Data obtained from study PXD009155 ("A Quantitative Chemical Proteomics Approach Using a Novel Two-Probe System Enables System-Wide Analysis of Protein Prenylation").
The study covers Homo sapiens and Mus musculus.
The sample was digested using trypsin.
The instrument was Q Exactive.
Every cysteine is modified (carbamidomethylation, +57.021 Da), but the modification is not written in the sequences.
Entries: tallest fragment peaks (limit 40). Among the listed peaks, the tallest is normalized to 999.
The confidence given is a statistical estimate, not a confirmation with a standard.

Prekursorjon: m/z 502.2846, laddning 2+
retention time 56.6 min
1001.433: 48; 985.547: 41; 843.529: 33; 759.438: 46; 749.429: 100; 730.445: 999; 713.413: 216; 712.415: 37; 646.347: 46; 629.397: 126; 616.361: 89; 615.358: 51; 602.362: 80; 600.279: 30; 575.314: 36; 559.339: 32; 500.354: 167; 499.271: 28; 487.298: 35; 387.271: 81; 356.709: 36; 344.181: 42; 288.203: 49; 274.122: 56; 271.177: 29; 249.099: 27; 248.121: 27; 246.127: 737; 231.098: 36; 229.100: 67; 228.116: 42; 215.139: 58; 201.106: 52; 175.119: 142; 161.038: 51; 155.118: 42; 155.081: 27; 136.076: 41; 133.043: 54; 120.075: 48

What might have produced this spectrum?
CITELVLR
Certainty: 0.99
Other contenders: none found

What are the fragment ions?
133.043 = a1+, 175.119 = y1+, 215.139 = int. IT, 231.098 = int. TE, 246.127 = a2+, 271.177 = y2-NH3+, 274.122 = b2+, 288.203 = y2+, 344.181 = int. ITE, 387.271 = y3+, 500.354 = y4+, 629.397 = y5+, 713.413 = y6-NH3+, 730.445 = y6+, 843.529 = y7+

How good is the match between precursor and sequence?
The deviation from the calculated m/z of 502.2839 is +1.4 ppm.